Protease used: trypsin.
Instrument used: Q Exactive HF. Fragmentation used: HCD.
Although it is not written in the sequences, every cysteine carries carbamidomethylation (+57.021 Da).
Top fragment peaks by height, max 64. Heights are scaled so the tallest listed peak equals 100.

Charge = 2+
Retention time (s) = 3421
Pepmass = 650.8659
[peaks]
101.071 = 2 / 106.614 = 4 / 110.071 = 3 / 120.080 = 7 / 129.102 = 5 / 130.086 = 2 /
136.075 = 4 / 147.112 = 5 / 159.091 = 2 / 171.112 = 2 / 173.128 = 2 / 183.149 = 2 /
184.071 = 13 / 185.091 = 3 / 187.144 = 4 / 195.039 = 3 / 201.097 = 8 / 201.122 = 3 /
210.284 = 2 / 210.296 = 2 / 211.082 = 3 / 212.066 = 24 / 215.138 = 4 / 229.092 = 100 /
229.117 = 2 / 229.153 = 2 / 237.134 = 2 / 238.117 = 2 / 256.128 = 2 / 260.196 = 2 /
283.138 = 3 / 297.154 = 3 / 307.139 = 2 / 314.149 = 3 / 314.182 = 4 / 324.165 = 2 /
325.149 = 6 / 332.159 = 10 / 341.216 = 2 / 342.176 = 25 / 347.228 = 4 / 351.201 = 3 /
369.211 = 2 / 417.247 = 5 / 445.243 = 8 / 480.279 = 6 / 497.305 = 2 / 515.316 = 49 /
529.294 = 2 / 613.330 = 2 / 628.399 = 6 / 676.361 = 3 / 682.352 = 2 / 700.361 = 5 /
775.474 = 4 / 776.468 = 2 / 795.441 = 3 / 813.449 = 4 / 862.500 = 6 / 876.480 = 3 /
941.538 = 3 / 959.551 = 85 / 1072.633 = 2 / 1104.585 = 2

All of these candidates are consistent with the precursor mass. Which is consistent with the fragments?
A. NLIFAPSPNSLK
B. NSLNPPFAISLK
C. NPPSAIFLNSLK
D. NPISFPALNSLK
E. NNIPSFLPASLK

(E)

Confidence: almost certain, 99%
Fragment ions:
ion	m/z
b2	229.092
y9	959.551
y5	515.316
b3	342.176
b2-NH3	212.066
internal PSF	332.159
a2	201.097
internal IPSF	445.243
Imm-F	120.080
y8	862.500
b3-NH3	325.149
y9(2+)	480.279
y6	628.399
y1-H2O	129.102
y1	147.112
y7	775.474
a3	314.182
y3	347.228
y9-H2O	941.538
b2-H2O	211.082
internal PSF-H2O	314.149
internal SL	201.122
internal PS	185.091
b3-H2O	324.165
internal SL-CO	173.128
y5-H2O	497.305
y10	1072.633
internal PAS	256.128
internal PSFLPA	613.330
y2	260.196
y1-NH3	130.086
internal LPAS	369.211
internal PAS-H2O	238.117